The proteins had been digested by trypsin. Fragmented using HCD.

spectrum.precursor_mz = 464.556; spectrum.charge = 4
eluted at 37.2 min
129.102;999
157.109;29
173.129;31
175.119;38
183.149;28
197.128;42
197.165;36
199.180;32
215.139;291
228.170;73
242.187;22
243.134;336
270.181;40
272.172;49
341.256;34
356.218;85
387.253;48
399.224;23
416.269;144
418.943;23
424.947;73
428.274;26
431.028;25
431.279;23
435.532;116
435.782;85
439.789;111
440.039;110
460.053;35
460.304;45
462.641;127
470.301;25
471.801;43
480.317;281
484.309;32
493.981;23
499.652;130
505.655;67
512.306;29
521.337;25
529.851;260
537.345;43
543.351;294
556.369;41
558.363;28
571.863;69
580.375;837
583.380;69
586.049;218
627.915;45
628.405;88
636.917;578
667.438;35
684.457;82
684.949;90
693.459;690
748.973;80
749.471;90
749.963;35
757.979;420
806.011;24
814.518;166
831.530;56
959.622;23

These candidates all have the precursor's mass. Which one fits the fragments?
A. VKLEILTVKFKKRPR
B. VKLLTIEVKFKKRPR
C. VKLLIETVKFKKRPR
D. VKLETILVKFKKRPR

The answer is VKLEILTVKFKKRPR, option A.

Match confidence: 99%
Peak identities: y1-H2O at 157.109, y1 at 175.119, LT-H2O internal at 197.128, LT internal at 215.139, b2 at 228.170, KL internal at 242.187, LE internal at 243.134, y2 at 272.172, b3 at 341.256, LEI internal at 356.218, y9+++ at 387.253, y6++ at 416.269, y10+++ at 424.947, y3 at 428.274, b8-H2O++ at 439.789, prec-H2O++++ at 460.053, prec-H2O++++ isotope at 460.304, y11+++ at 462.641, b4 at 470.301, y7-NH3++ at 471.801, y7++ at 480.317, y12+++ at 505.655, y8-NH3++ at 521.337, y8++ at 529.851, y13+++ at 543.351, y4 at 556.369, y9-NH3++ at 571.863, y9++ at 580.375, b5 at 583.380, y14+++ at 586.049, y10-H2O++ at 627.915, y10-NH3++ at 628.405, y10++ at 636.917, y5-NH3 at 667.438, y5 at 684.457, y11-NH3++ at 684.949, y11++ at 693.459, y12-H2O++ at 748.973, y12-NH3++ at 749.471, y12++ at 757.979, y13-NH3++ at 806.011, y13++ at 814.518, y6 at 831.530, y7 at 959.622